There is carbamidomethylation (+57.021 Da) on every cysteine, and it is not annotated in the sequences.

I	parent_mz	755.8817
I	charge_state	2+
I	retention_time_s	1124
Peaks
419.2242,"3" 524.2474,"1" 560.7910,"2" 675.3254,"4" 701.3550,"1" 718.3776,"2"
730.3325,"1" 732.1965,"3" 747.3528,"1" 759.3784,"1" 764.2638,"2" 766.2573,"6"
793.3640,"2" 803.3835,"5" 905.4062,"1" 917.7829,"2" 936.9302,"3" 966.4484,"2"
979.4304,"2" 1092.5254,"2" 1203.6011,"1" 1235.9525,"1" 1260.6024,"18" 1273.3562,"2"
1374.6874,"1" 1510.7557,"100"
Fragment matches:
  419.2242 y4
  1260.6024 y11
  793.3640 b7
  1092.5254 b9
  701.3550 y6-NH3
Hits:
1. HIGPCEVWLGNTK (0.90)
Modifications: only the fixed ones; Molecular formula: C67H103N19O19S; Precursor mass error: +6.0 ppm; From protein: Chitin-binding type-4 domain-containing protein (P43SY_011244, A0AAD5L643); Neutral mass: 1509.749 Da; Specificity: one end was not made by the enzyme

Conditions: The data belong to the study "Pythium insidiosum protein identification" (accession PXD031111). Source organism: Pythium sp. PV So7. Cell-free culture filtrate from Sabouraud dextrose broth cultures (7 days), concentrated, separated by SDS-PAGE, gel lanes cut and in-gel trypsin digested; nano-LC C18 (45 min gradient), micrOTOF-Q II data-dependent MS/MS; Mascot search against the Pi-S genome. Conditions of this sample: strain: Pi-S; material: cell-free culture filtrate; medium: Sabouraud dextrose broth; time: 7 days; treatment: 37 °C (body temperature). Digestion was done with trypsin. Measurements were performed with Bruker Daltonics micrOTOF series as the instrument.